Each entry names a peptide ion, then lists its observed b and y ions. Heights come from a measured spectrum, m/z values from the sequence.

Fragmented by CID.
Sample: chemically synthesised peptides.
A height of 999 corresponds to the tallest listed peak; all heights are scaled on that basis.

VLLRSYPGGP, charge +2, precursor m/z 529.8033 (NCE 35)
• 173.09 = 84 = y2
• 213.16 = 72 = b2
• 230.11 = 26 = y3
• 285.19 = 2 = b5 2+
• 326.24 = 27 = b3
• 327.17 = 805 = y4
• 366.72 = 4 = b6 2+
• 367.19 = 4 = y7 2+
• 415.25 = 52 = b7 2+
• 423.73 = 19 = y8 2+
• 472.27 = 115 = b9 2+
• 480.27 = 30 = y9 2+
• 482.34 = 55 = b4
• 490.23 = 51 = y5
• 569.38 = 50 = b5
• 577.26 = 27 = y6
• 732.44 = 999 = b6
• 733.36 = 456 = y7
• 829.49 = 19 = b7
• 846.45 = 255 = y8
• 886.51 = 155 = b8
• 943.54 = 370 = b9
• 959.53 = 10 = y9

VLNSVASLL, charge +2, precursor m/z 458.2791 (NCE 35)
• 132.10 = 96 = y1
• 213.16 = 50 = b2
• 245.19 = 295 = y2
• 327.20 = 163 = b3
• 332.22 = 651 = y3
• 403.26 = 881 = y4
• 414.23 = 370 = b4
• 502.32 = 180 = y5
• 513.30 = 999 = b5
• 584.34 = 988 = b6
• 589.36 = 97 = y6
• 671.37 = 275 = b7
• 703.40 = 76 = y7
• 784.46 = 943 = b8
• 816.48 = 2 = y8

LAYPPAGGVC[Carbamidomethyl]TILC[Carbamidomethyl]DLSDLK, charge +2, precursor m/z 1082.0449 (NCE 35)
• 348.19 = 3 = b3
• 375.22 = 4 = y3
• 445.24 = 7 = b4
• 462.26 = 25 = y4
• 542.30 = 9 = b5
• 575.34 = 24 = y5
• 589.31 = 4 = y10 2+
• 613.33 = 14 = b6
• 669.33 = 5 = y11 2+
• 670.36 = 9 = b7
• 690.37 = 13 = y6
• 718.86 = 102 = y12 2+
• 727.38 = 9 = b8
• 747.37 = 10 = y13 2+
• 775.88 = 16 = y14 2+
• 811.40 = 12 = y15 2+
• 826.45 = 22 = b9
• 850.40 = 84 = y7
• 859.93 = 16 = y16 2+
• 908.45 = 999 = y17 2+
• 963.48 = 42 = y8
• 986.48 = 19 = b10
• 989.98 = 217 = y18 2+
• 1025.50 = 297 = y19 2+
• 1087.52 = 3 = b11
• 1177.61 = 30 = y10
• 1200.61 = 34 = b12
• 1313.69 = 51 = b13
• 1337.64 = 23 = y11
• 1436.71 = 15 = y12
• 1473.72 = 9 = b14
• 1493.73 = 20 = y13
• 1550.76 = 23 = y14
• 1588.75 = 12 = b15
• 1621.79 = 4 = y15
• 1701.83 = 18 = b16
• 1718.85 = 31 = y16
• 1788.87 = 4 = b17
• 1815.90 = 16 = y17
• 1903.89 = 11 = b18

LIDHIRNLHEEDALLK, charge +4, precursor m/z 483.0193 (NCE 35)
• 147.11 = 5 = y1
• 187.14 = 2 = y3 2+
• 227.18 = 23 = b2
• 240.13 = 1 = b4 2+
• 260.20 = 9 = y2
• 288.17 = 1 = b7 3+
• 318.83 = 1 = y8 3+
• 325.86 = 1 = b8 3+
• 342.20 = 5 = b3
• 344.70 = 1 = y6 2+
• 371.55 = 11 = b9 3+
• 373.28 = 7 = y3
• 409.22 = 9 = y7 2+
• 414.56 = 30 = b10 3+
• 431.75 = 4 = b7 2+
• 444.32 = 20 = y4
• 446.58 = 7 = y11 3+
• 457.58 = 19 = b11 3+
• 488.29 = 4 = b8 2+
• 495.92 = 16 = b12 3+
• 519.60 = 9 = b13 3+
• 529.96 = 111 = y13 3+
• 534.29 = 5 = y9 2+
• 556.82 = 35 = b9 2+
• 557.29 = 35 = b14 3+
• 559.34 = 15 = y5
• 568.30 = 999 = y14 3+
• 592.35 = 3 = b5
• 594.99 = 5 = b15 3+
• 606.00 = 339 = y15 3+
• 621.34 = 5 = b10 2+
• 669.36 = 5 = y11 2+
• 685.86 = 3 = b11 2+
• 688.39 = 12 = y6
• 725.90 = 11 = y12 2+
• 743.38 = 6 = b12 2+
• 748.45 = 1 = b6
• 778.89 = 50 = b13 2+
• 794.43 = 2 = y13 2+
• 817.43 = 14 = y7
• 835.44 = 56 = b14 2+
• 862.49 = 1 = b7
• 954.49 = 1 = y8
• 975.57 = 1 = b8